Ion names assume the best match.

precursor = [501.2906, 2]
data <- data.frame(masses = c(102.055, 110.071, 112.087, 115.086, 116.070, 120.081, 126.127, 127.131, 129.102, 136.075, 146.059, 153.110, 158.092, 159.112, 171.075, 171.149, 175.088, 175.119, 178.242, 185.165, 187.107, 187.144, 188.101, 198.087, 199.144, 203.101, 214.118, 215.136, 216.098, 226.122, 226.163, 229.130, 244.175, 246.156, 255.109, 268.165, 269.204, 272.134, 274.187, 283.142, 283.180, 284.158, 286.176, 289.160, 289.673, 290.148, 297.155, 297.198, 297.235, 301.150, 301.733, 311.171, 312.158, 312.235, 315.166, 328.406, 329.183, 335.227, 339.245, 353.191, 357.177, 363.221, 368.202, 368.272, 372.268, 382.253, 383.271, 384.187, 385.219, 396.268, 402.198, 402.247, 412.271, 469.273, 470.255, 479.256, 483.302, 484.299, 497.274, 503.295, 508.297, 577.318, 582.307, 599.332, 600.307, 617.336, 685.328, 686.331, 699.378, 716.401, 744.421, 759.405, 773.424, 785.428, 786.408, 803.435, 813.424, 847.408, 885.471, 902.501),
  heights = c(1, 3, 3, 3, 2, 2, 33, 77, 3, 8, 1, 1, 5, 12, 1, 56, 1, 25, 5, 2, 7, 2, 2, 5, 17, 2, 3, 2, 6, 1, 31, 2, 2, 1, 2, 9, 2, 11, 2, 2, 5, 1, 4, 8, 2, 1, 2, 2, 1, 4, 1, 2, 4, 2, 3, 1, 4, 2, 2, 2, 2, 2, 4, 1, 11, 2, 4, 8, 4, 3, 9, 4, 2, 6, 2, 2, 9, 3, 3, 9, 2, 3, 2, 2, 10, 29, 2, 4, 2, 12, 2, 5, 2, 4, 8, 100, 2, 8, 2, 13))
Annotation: y1 +R = 175.119, y2 +N = 289.160, y3 +I = 402.247, y4 +T = 503.295, y5 +N = 617.336, y6 +V = 716.401, y7 +S = 803.435, y8 +V = 902.501, b2 +VV = 199.144, b3 +S = 286.176, y1-NH3 = 158.092, y2-NH3 = 272.134, y3-NH3 = 385.219, y5-H2O = 599.332, y5-NH3 = 600.307, y6-NH3 = 699.378, y7-H2O = 785.428, y7-NH3 = 786.408, y8-NH3 = 885.471, b3-H2O = 268.165, a2 = 171.149, int(VS-CO) = 159.112, int(VS) = 187.107, int(TI-CO) = 187.144, int(NT-CO) = 188.101, int(NT-H2O) = 198.087, int(VN) = 214.118, int(TI) = 215.136, int(NT) = 216.098, int(VNT-H2O) = 297.155, int(SVN) = 301.150, int(NTI-H2O) = 311.171, int(VNT) = 315.166, int(NTI) = 329.183, int(SVNT) = 402.198, Imm-R-NH3 = 112.087
Leading candidate: VVSVNTINR (0.99)
Modified residues: none
Formula: C42H76N14O14
Precursor mass error: +0.1 ppm
Share of listed intensity explained: 56%
Source protein: Large ribosomal subunit protein uL23 (rplW, A0AA45R227)
Protein positions: 52-60
Neutral mass: 1000.567 Da

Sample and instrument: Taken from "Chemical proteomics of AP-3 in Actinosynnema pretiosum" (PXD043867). In terms of species, the sample is from Actinosynnema pretiosum. Sample details: strain: ATCC 31280; material: mycelium cell lysate; genotype: wild type; extract: photoaffinity probe pull-down, streptavidin enrichment; tmt mix: dead-YNE control probe (126) and QG-YNE AP-3 probe (127). Digestion of the proteins employed trypsin. Run on Orbitrap Fusion Lumos, fragmented with HCD.